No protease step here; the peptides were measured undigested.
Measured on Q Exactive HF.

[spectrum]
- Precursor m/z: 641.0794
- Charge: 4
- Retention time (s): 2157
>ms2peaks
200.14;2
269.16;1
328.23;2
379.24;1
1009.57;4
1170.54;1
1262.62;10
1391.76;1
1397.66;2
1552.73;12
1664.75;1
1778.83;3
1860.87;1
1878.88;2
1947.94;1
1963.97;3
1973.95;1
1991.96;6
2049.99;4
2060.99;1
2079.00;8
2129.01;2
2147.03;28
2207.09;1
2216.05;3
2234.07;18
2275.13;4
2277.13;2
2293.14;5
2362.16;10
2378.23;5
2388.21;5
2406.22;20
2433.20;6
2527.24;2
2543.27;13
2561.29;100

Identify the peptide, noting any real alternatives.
{"KAKSPGLTPEPREDREGDDLTLH": 0.99}

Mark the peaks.
b2: 200.14
y2: 269.16
b3: 328.23
b10: 1009.57
y10: 1170.54
b13: 1391.76
y13: 1552.73
y14-NH3: 1664.75
y15: 1778.83
b18: 1963.97
y18: 2049.99
b19-H2O: 2060.99
b19: 2079.00
y19-H2O: 2129.01
y19: 2147.03
y20-H2O: 2216.05
y20: 2234.07
b21-H2O: 2275.13
b21: 2293.14
y21: 2362.16
a22: 2378.23
b22-H2O: 2388.21
b22: 2406.22
y22: 2433.20
precursor: 2561.29

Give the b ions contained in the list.
b2, b3, b10, b13, b18, b19, b21 and b22.

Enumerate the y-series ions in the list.
y2, y10, y13, y15, y18, y19, y20, y21 and y22.

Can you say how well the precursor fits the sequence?
Against the calculated m/z of 641.0793, the error is +0.1 ppm.